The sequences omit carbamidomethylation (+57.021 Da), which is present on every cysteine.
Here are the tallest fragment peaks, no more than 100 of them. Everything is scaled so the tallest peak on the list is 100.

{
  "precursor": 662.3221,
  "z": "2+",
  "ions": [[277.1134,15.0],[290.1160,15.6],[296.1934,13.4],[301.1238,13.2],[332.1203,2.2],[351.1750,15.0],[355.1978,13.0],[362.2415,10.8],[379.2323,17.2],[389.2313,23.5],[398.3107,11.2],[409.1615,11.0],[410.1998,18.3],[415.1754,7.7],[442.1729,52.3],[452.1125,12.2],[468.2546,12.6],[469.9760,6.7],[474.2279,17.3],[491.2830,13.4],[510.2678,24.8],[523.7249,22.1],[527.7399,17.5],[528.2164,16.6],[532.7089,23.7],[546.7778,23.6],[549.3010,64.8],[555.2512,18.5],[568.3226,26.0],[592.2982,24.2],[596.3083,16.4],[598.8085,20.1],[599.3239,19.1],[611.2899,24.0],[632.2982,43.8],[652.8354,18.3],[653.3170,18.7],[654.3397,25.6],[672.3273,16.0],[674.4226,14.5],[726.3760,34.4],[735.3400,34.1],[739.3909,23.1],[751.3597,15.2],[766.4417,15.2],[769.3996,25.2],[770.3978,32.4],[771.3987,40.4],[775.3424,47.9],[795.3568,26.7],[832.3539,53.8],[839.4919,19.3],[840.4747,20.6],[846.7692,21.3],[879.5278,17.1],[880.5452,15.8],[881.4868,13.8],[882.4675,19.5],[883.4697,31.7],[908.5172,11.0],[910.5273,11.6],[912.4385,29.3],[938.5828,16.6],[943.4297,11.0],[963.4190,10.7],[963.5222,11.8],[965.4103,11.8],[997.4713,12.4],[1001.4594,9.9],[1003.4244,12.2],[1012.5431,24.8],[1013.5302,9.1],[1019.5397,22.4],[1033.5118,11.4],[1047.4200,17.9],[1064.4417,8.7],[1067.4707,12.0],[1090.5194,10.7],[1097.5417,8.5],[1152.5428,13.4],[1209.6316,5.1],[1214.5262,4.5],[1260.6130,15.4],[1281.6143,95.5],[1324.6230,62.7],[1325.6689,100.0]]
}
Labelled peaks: {"y5": 549.3010, "y7": 769.3996, "y8": 882.4675, "y9": 1019.5397, "y9^2": 510.2678, "b3": 442.1729, "b4": 555.2512, "b6": 775.3424, "b7": 832.3539, "b8": 963.4190, "b9": 1064.4417, "b9-H2O^2": 523.7249, "a2": 277.1134, "prec-H2O^2": 653.3170, "GMT internal": 290.1160}
Sequence: [Delta:H(2)C(2)]-DYHLGYGMTIK
Confidence in the match: moderate
Alternatives: -

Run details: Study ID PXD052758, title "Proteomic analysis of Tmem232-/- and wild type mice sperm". The sample was obtained from Mus musculus. Recorded for this sample: material: sperm from caudal epididymis; time: 8 weeks old; multiplexed genotypes: Tmem232 knockout and wild type. The protease used was trypsin. Instrument for these spectra: timsTOF Pro. Fragment peaks have been charge-reduced to 1+ wherever their charge could be determined.